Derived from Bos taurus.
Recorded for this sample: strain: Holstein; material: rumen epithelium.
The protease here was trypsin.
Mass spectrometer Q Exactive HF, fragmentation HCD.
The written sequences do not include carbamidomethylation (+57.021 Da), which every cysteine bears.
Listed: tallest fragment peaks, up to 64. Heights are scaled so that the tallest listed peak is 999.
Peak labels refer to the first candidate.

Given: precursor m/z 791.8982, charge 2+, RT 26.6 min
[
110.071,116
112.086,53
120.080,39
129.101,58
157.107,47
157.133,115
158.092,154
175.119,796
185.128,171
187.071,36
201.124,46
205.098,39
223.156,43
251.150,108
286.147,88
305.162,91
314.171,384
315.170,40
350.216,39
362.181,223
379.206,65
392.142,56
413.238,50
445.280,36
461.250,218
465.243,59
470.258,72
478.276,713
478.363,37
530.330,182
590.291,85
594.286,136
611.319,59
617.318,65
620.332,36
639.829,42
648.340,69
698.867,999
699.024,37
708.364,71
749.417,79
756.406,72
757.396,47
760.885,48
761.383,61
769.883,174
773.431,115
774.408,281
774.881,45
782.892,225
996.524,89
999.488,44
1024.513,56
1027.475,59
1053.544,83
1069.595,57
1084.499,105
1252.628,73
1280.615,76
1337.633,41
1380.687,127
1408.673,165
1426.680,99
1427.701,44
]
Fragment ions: -
Peptide call: no reliable match
Observed mass: 1581.782 Da